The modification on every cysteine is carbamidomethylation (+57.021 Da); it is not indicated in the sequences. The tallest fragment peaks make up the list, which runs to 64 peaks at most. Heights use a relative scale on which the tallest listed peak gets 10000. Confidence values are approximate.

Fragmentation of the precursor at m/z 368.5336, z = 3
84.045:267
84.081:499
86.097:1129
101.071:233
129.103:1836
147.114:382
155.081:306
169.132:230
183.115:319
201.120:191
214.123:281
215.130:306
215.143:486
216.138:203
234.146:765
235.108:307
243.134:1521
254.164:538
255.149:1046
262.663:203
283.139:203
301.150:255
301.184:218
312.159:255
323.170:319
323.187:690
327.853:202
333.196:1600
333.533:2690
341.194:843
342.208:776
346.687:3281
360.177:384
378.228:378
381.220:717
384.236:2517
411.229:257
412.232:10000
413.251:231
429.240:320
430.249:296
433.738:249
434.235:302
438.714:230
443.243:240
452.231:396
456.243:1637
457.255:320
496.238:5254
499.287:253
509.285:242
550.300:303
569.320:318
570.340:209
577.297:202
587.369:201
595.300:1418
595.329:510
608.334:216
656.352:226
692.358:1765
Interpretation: RPSAPVDFSK (almost certain, 99%)
Modified residues: none
Formula: C49H78N14O15
Mass error: +1.7 ppm
Share of listed intensity explained: 63%
Bond coverage: 8 of 9
Protein: LRP chaperone MESD (MESD, Q14696)
Taxon: Homo sapiens
Peaks accounted for: 147.114 -> y1 | 234.146 -> y2 | 381.220 -> y3 | 496.238 -> y4 | 595.300 -> y5 | 692.358 -> y6 | 346.687 -> y6^2 | 254.164 -> b2 | 341.194 -> b3 | 412.232 -> b4 | 509.285 -> b5 | 255.149 -> b5^2 | 129.103 -> y1-18 | 216.138 -> y2-18 | 577.297 -> y5-18 | 323.187 -> b3-18 | 384.236 -> a4 | 235.108 -> int FS | 312.159 -> int PVD | 84.081 -> imm. K-17

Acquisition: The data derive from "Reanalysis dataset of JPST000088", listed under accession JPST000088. Organism(s): Homo sapiens. The sample was digested using trypsin. Acquisition instrument: TripleTOF 5600.